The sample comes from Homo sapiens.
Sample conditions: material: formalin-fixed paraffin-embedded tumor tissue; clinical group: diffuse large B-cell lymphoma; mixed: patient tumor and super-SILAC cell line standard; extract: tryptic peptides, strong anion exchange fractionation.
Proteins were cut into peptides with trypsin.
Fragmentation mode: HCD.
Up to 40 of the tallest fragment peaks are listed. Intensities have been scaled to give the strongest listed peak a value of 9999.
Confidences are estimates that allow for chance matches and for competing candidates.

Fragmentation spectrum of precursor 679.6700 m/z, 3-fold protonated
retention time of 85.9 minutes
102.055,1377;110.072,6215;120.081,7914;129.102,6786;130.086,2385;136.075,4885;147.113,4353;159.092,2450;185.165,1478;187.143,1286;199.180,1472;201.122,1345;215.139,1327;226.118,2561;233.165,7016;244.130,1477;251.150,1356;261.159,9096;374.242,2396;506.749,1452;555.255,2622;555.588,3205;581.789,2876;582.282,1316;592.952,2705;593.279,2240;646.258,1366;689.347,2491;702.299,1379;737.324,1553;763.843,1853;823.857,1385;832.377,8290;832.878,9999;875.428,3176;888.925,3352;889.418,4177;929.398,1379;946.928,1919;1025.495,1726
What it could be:
- FLIHEQQEHWAQDLN(+0.98)K (low)
- FLIHEQQEHWAQ(+0.98)DLNK (low)
Observed mass: 2035.988 Da
Ions assigned (top candidate): 147.113 y1; 689.347 y6; 875.428 y7; 506.749 y8 2+; 763.843 y12 2+; 832.377 y13 2+; 555.255 y13 3+; 888.925 y14 2+; 592.952 y14 3+; 261.159 b2; 374.242 b3; 1025.495 b8; 581.789 b9 2+; 129.102 y1-H2O; 130.086 y1-NH3; 244.130 y2-H2O; 823.857 y13-NH3 2+; 233.165 a2; 251.150 internal IH; 102.055 immonium E; 110.072 immonium H; 120.081 immonium F; 159.092 immonium W; 555.588 y13 3+ isotope; 832.878 y13 2+ isotope